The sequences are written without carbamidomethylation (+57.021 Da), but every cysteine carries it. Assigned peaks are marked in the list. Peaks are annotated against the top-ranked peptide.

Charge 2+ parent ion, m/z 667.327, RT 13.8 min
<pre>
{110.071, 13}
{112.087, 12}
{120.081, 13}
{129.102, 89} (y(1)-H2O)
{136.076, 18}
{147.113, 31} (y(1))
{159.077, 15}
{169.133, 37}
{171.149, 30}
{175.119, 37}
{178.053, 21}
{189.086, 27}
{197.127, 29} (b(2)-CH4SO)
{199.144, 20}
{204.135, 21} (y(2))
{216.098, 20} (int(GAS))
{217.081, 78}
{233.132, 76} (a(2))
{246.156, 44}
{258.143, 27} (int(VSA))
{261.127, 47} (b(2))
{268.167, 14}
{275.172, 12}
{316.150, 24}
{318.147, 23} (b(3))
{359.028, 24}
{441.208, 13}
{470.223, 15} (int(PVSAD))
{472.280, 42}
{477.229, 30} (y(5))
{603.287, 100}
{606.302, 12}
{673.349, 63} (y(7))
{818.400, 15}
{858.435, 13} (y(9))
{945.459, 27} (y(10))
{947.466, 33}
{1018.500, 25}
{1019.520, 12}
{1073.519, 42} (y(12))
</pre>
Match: M(+15.99)LGASGQPVSADGK
Estimated probability: 0.98
Cleavages seen: 8 of 13; Neutral mass: 1332.639 Da

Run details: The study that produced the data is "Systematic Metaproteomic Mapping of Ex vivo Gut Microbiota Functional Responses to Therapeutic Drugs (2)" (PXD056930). Conditions of this sample: organism: human gut metagenome; material: feces (ex vivo cultured gut microbiota). Enzyme: trypsin. MS instrument: Orbitrap Exploris 480 | fragmentation: HCD.